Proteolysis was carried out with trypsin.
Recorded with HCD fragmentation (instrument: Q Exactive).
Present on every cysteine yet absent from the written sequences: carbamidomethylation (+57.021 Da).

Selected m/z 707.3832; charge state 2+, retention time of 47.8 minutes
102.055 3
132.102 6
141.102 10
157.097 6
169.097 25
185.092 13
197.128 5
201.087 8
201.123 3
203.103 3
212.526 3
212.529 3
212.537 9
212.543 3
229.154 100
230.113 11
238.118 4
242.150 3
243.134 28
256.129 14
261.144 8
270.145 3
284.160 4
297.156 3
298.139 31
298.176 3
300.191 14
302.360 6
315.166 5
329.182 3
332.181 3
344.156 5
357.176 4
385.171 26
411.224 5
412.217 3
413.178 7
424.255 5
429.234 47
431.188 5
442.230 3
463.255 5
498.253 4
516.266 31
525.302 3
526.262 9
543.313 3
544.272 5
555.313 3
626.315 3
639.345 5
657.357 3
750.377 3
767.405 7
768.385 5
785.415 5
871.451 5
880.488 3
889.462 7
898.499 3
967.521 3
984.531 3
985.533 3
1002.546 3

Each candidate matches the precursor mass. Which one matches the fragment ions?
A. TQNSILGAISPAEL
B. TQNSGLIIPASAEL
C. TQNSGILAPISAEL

Option A. Series b and y, matched ions: 13 for A, 6 for B and 7 for C.

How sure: 0.99
Peaks accounted for: E immonium = 102.055 | y1 = 132.102 | b2 = 230.113 | SPA-H2O internal = 238.118 | LGA internal = 242.150 | y2-H2O = 243.134 | SPA internal = 256.129 | y2 = 261.144 | NSI-H2O internal = 297.156 | PAE internal = 298.139 | ISP internal = 298.176 | NSI internal = 315.166 | GAIS internal = 329.182 | y3 = 332.181 | b3 = 344.156 | SPAE internal = 385.171 | y4-H2O = 411.224 | b4-H2O = 413.178 | y4 = 429.234 | b4 = 431.188 | y5-H2O = 498.253 | y5 = 516.266 | b5-H2O = 526.262 | b5 = 544.272 | b6-H2O = 639.345 | b6 = 657.357 | b8-H2O = 767.405 | b8-NH3 = 768.385 | b8 = 785.415 | b9-H2O = 880.488 | b9 = 898.499 | b10-H2O = 967.521 | b10 = 985.533